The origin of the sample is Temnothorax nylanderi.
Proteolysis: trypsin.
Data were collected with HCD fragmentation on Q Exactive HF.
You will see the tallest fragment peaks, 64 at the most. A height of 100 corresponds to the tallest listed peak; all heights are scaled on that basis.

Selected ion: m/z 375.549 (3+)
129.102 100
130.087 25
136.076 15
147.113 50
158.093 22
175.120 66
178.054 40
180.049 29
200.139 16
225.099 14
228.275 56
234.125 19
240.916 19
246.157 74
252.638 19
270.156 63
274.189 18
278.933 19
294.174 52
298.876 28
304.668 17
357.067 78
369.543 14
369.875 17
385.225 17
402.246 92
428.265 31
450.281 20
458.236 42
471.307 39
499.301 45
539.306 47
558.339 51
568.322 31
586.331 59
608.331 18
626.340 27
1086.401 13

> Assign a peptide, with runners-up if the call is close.
#1 RALSASHQVR - near certain

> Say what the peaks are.
y3	402.246
y1	175.120
y4++	270.156
b6	586.331
a6	558.339
y4	539.306
b5	499.301
a5	471.307
b4	428.265
b6-H2O	568.322
y5	626.340
y1-NH3	158.093
y2	274.189
y5-H2O	608.331
parent-NH3+++	369.875
y5-H2O++	304.668
y3-NH3	385.225
parent-H2O+++	369.543
internal-SH	225.099

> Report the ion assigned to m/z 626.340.
The ion y5 accounts for m/z 626.340: the last 5 residues (SHQVR), charge 1+.

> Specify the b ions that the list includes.
b4, b5 and b6.

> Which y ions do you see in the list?
y1, y2, y3, y4 and y5.

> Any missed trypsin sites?
1 skipped, after R1.